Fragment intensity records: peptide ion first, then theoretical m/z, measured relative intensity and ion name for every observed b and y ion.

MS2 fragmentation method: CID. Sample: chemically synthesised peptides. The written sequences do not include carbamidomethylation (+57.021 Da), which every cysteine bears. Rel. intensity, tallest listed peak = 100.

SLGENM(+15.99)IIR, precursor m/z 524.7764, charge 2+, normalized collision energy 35
m/z: 175.119 i: 12 label: y1
m/z: 201.123 i: 17 label: b2
m/z: 258.145 i: 4 label: b3
m/z: 274.665 i: 1 label: y4(2+)
m/z: 288.203 i: 11 label: y2
m/z: 331.686 i: 4 label: y5(2+)
m/z: 387.187 i: 7 label: b4
m/z: 396.208 i: 1 label: y6(2+)
m/z: 401.287 i: 6 label: y3
m/z: 424.718 i: 73 label: y7(2+)
m/z: 481.260 i: 7 label: y8(2+)
m/z: 501.230 i: 3 label: b5
m/z: 548.323 i: 5 label: y4
m/z: 648.266 i: 2 label: b6
m/z: 662.365 i: 25 label: y5
m/z: 761.350 i: 5 label: b7
m/z: 791.408 i: 7 label: y6
m/z: 848.429 i: 100 label: y7
m/z: 874.434 i: 13 label: b8

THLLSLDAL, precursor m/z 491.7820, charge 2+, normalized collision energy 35
m/z: 132.102 i: 1 label: y1
m/z: 203.139 i: 13 label: y2
m/z: 233.145 i: 1 label: b4(2+)
m/z: 239.114 i: 1 label: b2
m/z: 318.166 i: 12 label: y3
m/z: 333.203 i: 1 label: b6(2+)
m/z: 352.198 i: 3 label: b3
m/z: 390.716 i: 3 label: b7(2+)
m/z: 426.235 i: 100 label: b8(2+)
m/z: 431.250 i: 5 label: y4
m/z: 441.258 i: 1 label: y8(2+)
m/z: 465.282 i: 22 label: b4
m/z: 518.282 i: 13 label: y5
m/z: 552.314 i: 10 label: b5
m/z: 631.366 i: 1 label: y6
m/z: 665.398 i: 24 label: b6
m/z: 744.450 i: 1 label: y7
m/z: 780.425 i: 34 label: b7
m/z: 851.462 i: 94 label: b8

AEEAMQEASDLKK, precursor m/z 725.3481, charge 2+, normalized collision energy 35
m/z: 275.208 i: 8 label: y2
m/z: 330.130 i: 18 label: b3
m/z: 331.198 i: 4 label: y6(2+)
m/z: 388.292 i: 26 label: y3
m/z: 401.167 i: 17 label: b4
m/z: 459.748 i: 3 label: y8(2+)
m/z: 503.319 i: 14 label: y4
m/z: 525.268 i: 10 label: y9(2+)
m/z: 532.207 i: 12 label: b5
m/z: 560.787 i: 27 label: y10(2+)
m/z: 590.351 i: 33 label: y5
m/z: 625.308 i: 100 label: y11(2+)
m/z: 652.295 i: 1 label: b12(2+)
m/z: 660.266 i: 14 label: b6
m/z: 661.388 i: 76 label: y6
m/z: 689.830 i: 16 label: y12(2+)
m/z: 789.308 i: 15 label: b7
m/z: 790.430 i: 68 label: y7
m/z: 860.345 i: 15 label: b8
m/z: 918.489 i: 67 label: y8
m/z: 947.378 i: 7 label: b9
m/z: 1049.530 i: 71 label: y9
m/z: 1062.404 i: 22 label: b10
m/z: 1120.567 i: 40 label: y10
m/z: 1175.489 i: 18 label: b11
m/z: 1249.609 i: 15 label: y11
m/z: 1303.583 i: 6 label: b12
m/z: 1378.652 i: 1 label: y12

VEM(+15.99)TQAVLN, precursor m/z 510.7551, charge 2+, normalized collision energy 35
m/z: 229.118 i: 11 label: b2
m/z: 246.145 i: 70 label: y2
m/z: 345.213 i: 28 label: y3
m/z: 376.154 i: 7 label: b3
m/z: 416.250 i: 49 label: y4
m/z: 477.201 i: 11 label: b4
m/z: 544.309 i: 6 label: y5
m/z: 605.260 i: 45 label: b5
m/z: 645.357 i: 9 label: y6
m/z: 676.297 i: 39 label: b6
m/z: 775.365 i: 100 label: b7
m/z: 792.392 i: 3 label: y7
m/z: 888.450 i: 87 label: b8
m/z: 921.435 i: 1 label: y8

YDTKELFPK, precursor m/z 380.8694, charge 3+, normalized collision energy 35
m/z: 147.113 i: 7 label: y1
m/z: 196.121 i: 3 label: y3(2+)
m/z: 244.166 i: 25 label: y2
m/z: 252.663 i: 2 label: y4(2+)
m/z: 254.624 i: 3 label: b4(2+)
m/z: 279.098 i: 24 label: b2
m/z: 317.184 i: 1 label: y5(2+)
m/z: 319.145 i: 3 label: b5(2+)
m/z: 391.234 i: 19 label: y3
m/z: 431.755 i: 100 label: y7(2+)
m/z: 449.221 i: 4 label: b7(2+)
m/z: 489.269 i: 100 label: y8(2+)
m/z: 497.748 i: 1 label: b8(2+)
m/z: 504.318 i: 10 label: y4
m/z: 508.240 i: 1 label: b4
m/z: 633.361 i: 9 label: y5
m/z: 637.283 i: 2 label: b5
m/z: 750.367 i: 3 label: b6
m/z: 761.456 i: 1 label: y6
m/z: 897.435 i: 2 label: b7

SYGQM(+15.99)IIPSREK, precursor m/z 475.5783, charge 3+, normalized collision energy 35
m/z: 138.581 i: 1 label: y2(2+)
m/z: 147.113 i: 1 label: y1
m/z: 216.632 i: 1 label: y3(2+)
m/z: 251.103 i: 7 label: b2
m/z: 260.148 i: 1 label: y4(2+)
m/z: 276.155 i: 1 label: y2
m/z: 308.674 i: 3 label: y5(2+)
m/z: 365.216 i: 1 label: y6(2+)
m/z: 421.758 i: 1 label: y7(2+)
m/z: 432.257 i: 1 label: y3
m/z: 436.183 i: 1 label: b4
m/z: 495.276 i: 1 label: y8(2+)
m/z: 519.289 i: 1 label: y4
m/z: 559.305 i: 3 label: y9(2+)
m/z: 575.290 i: 1 label: b10(2+)
m/z: 583.218 i: 1 label: b5
m/z: 587.816 i: 100 label: y10(2+)
m/z: 616.341 i: 10 label: y5
m/z: 639.811 i: 1 label: b11(2+)
m/z: 669.348 i: 3 label: y11(2+)
m/z: 696.302 i: 4 label: b6
m/z: 729.425 i: 1 label: y6
m/z: 809.386 i: 1 label: b7
m/z: 842.509 i: 1 label: y7
m/z: 989.545 i: 1 label: y8
m/z: 993.471 i: 1 label: b9
m/z: 1149.572 i: 1 label: b10

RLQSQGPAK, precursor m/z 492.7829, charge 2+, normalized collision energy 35
m/z: 147.113 i: 23 label: y1
m/z: 218.150 i: 4 label: y2
m/z: 243.145 i: 2 label: b4(2+)
m/z: 270.192 i: 28 label: b2
m/z: 307.174 i: 14 label: b5(2+)
m/z: 315.203 i: 28 label: y3
m/z: 335.685 i: 10 label: b6(2+)
m/z: 372.224 i: 37 label: y4
m/z: 384.212 i: 10 label: b7(2+)
m/z: 398.251 i: 41 label: b3
m/z: 414.732 i: 100 label: y8(2+)
m/z: 419.730 i: 14 label: b8(2+)
m/z: 485.283 i: 63 label: b4
m/z: 500.283 i: 2 label: y5
m/z: 587.315 i: 19 label: y6
m/z: 613.342 i: 69 label: b5
m/z: 670.363 i: 73 label: b6
m/z: 715.373 i: 6 label: y7
m/z: 767.416 i: 3 label: b7
m/z: 838.453 i: 99 label: b8

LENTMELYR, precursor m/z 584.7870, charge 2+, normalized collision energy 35
m/z: 175.119 i: 4 label: y1
m/z: 243.134 i: 31 label: b2
m/z: 290.658 i: 1 label: y4(2+)
m/z: 338.182 i: 22 label: y2
m/z: 356.178 i: 1 label: y5(2+)
m/z: 357.177 i: 9 label: b3
m/z: 451.266 i: 22 label: y3
m/z: 458.225 i: 13 label: b4
m/z: 463.724 i: 6 label: y7(2+)
m/z: 528.245 i: 4 label: y8(2+)
m/z: 580.309 i: 28 label: y4
m/z: 589.265 i: 1 label: b5
m/z: 711.349 i: 33 label: y5
m/z: 718.308 i: 6 label: b6
m/z: 812.397 i: 21 label: y6
m/z: 831.392 i: 6 label: b7
m/z: 926.440 i: 100 label: y7
m/z: 994.455 i: 5 label: b8
m/z: 1055.483 i: 4 label: y8

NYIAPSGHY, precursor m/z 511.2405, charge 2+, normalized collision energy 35
m/z: 182.081 i: 21 label: y1
m/z: 232.100 i: 2 label: y4(2+)
m/z: 278.114 i: 17 label: b2
m/z: 316.145 i: 1 label: y6(2+)
m/z: 319.140 i: 1 label: y2
m/z: 372.687 i: 2 label: y7(2+)
m/z: 376.162 i: 1 label: y3
m/z: 391.198 i: 25 label: b3
m/z: 420.704 i: 100 label: b8(2+)
m/z: 454.219 i: 3 label: y8(2+)
m/z: 462.235 i: 11 label: b4
m/z: 463.194 i: 2 label: y4
m/z: 559.287 i: 1 label: b5
m/z: 560.246 i: 20 label: y5
m/z: 631.283 i: 31 label: y6
m/z: 703.341 i: 1 label: b7
m/z: 744.367 i: 37 label: y7
m/z: 840.400 i: 8 label: b8

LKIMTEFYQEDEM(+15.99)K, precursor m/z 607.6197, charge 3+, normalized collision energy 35
m/z: 178.139 i: 1 label: b3(2+)
m/z: 212.099 i: 2 label: y3(2+)
m/z: 242.186 i: 17 label: b2
m/z: 269.613 i: 1 label: y4(2+)
m/z: 294.148 i: 10 label: y2
m/z: 294.183 i: 10 label: b5(2+)
m/z: 334.134 i: 7 label: y5(2+)
m/z: 355.270 i: 7 label: b3
m/z: 398.163 i: 15 label: y6(2+)
m/z: 423.191 i: 15 label: y3
m/z: 432.238 i: 7 label: b7(2+)
m/z: 479.695 i: 46 label: y7(2+)
m/z: 486.311 i: 29 label: b4
m/z: 513.770 i: 18 label: b8(2+)
m/z: 538.218 i: 43 label: y4
m/z: 553.229 i: 35 label: y8(2+)
m/z: 577.799 i: 52 label: b9(2+)
m/z: 587.359 i: 30 label: b5
m/z: 617.750 i: 2 label: y9(2+)
m/z: 642.321 i: 24 label: b10(2+)
m/z: 667.260 i: 100 label: y5
m/z: 668.274 i: 61 label: y10(2+)
m/z: 699.834 i: 14 label: b11(2+)
m/z: 716.401 i: 22 label: b6
m/z: 733.794 i: 8 label: y11(2+)
m/z: 764.355 i: 8 label: b12(2+)
m/z: 790.336 i: 31 label: y12(2+)
m/z: 795.319 i: 60 label: y6
m/z: 837.873 i: 17 label: b13(2+)
m/z: 854.384 i: 5 label: y13(2+)
m/z: 863.470 i: 37 label: b7
m/z: 958.382 i: 14 label: y7
m/z: 1026.533 i: 23 label: b8
m/z: 1105.451 i: 5 label: y8
m/z: 1154.591 i: 4 label: b9
m/z: 1283.634 i: 1 label: b10

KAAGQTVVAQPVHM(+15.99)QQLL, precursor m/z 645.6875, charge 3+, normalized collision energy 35
m/z: 200.139 i: 1 label: b2
m/z: 245.186 i: 4 label: y2
m/z: 271.176 i: 1 label: b3
m/z: 279.156 i: 1 label: b6(2+)
m/z: 328.198 i: 1 label: b4
m/z: 373.245 i: 1 label: y3
m/z: 378.224 i: 1 label: b8(2+)
m/z: 393.202 i: 1 label: y6(2+)
m/z: 413.743 i: 3 label: b9(2+)
m/z: 442.737 i: 1 label: y7(2+)
m/z: 456.257 i: 1 label: b5
m/z: 477.772 i: 9 label: b10(2+)
m/z: 491.263 i: 7 label: y8(2+)
m/z: 501.303 i: 1 label: y4
m/z: 526.298 i: 1 label: b11(2+)
m/z: 555.292 i: 4 label: y9(2+)
m/z: 557.304 i: 3 label: b6
m/z: 575.833 i: 9 label: b12(2+)
m/z: 590.811 i: 2 label: y10(2+)
m/z: 640.345 i: 1 label: y11(2+)
m/z: 644.362 i: 1 label: b13(2+)
m/z: 656.373 i: 3 label: b7
m/z: 717.880 i: 1 label: b14(2+)
m/z: 740.403 i: 1 label: y13(2+)
m/z: 755.441 i: 5 label: b8
m/z: 781.909 i: 10 label: b15(2+)
m/z: 785.397 i: 5 label: y6
m/z: 804.432 i: 1 label: y14(2+)
m/z: 826.478 i: 3 label: b9
m/z: 832.943 i: 1 label: y15(2+)
m/z: 845.938 i: 100 label: b16(2+)
m/z: 868.462 i: 1 label: y16(2+)
m/z: 884.466 i: 1 label: y7
m/z: 902.480 i: 49 label: b17(2+)
m/z: 954.537 i: 4 label: b10
m/z: 981.519 i: 10 label: y8
m/z: 1051.589 i: 1 label: b11
m/z: 1109.577 i: 1 label: y9
m/z: 1150.658 i: 1 label: b12
m/z: 1180.614 i: 1 label: y10
m/z: 1279.683 i: 1 label: y11

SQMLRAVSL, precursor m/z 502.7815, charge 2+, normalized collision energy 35
m/z: 216.098 i: 18 label: b2
m/z: 219.134 i: 54 label: y2
m/z: 273.174 i: 1 label: y5(2+)
m/z: 308.665 i: 1 label: b5(2+)
m/z: 318.202 i: 2 label: y3
m/z: 329.716 i: 1 label: y6(2+)
m/z: 344.184 i: 2 label: b6(2+)
m/z: 347.138 i: 8 label: b3
m/z: 389.239 i: 3 label: y4
m/z: 393.718 i: 11 label: b7(2+)
m/z: 395.236 i: 1 label: y7(2+)
m/z: 437.234 i: 37 label: b8(2+)
m/z: 459.265 i: 1 label: y8(2+)
m/z: 460.222 i: 4 label: b4
m/z: 545.341 i: 10 label: y5
m/z: 616.324 i: 7 label: b5
m/z: 658.425 i: 15 label: y6
m/z: 687.361 i: 7 label: b6
m/z: 786.429 i: 100 label: b7
m/z: 789.465 i: 39 label: y7
m/z: 873.461 i: 9 label: b8
m/z: 917.524 i: 1 label: y8

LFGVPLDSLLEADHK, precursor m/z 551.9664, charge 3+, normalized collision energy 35
m/z: 200.103 i: 1 label: y3(2+)
m/z: 235.622 i: 1 label: y4(2+)
m/z: 261.160 i: 10 label: b2
m/z: 284.172 i: 1 label: y2
m/z: 300.143 i: 1 label: y5(2+)
m/z: 318.181 i: 3 label: b3
m/z: 356.685 i: 1 label: y6(2+)
m/z: 399.199 i: 1 label: y3
m/z: 413.227 i: 1 label: y7(2+)
m/z: 417.250 i: 9 label: b4
m/z: 456.743 i: 1 label: y8(2+)
m/z: 470.236 i: 1 label: y4
m/z: 514.256 i: 4 label: y9(2+)
m/z: 514.302 i: 4 label: b5
m/z: 570.798 i: 1 label: y10(2+)
m/z: 599.278 i: 1 label: y5
m/z: 619.325 i: 37 label: y11(2+)
m/z: 627.386 i: 1 label: b6
m/z: 668.859 i: 2 label: y12(2+)
m/z: 697.370 i: 100 label: y13(2+)
m/z: 712.362 i: 1 label: y6
m/z: 742.413 i: 4 label: b7
m/z: 754.393 i: 1 label: b14(2+)
m/z: 770.904 i: 18 label: y14(2+)
m/z: 825.446 i: 1 label: y7
m/z: 829.445 i: 1 label: b8
m/z: 912.479 i: 1 label: y8
m/z: 942.529 i: 1 label: b9
m/z: 1027.505 i: 1 label: y9
m/z: 1140.589 i: 1 label: y10
m/z: 1184.656 i: 1 label: b11
m/z: 1237.642 i: 1 label: y11
m/z: 1393.732 i: 1 label: y13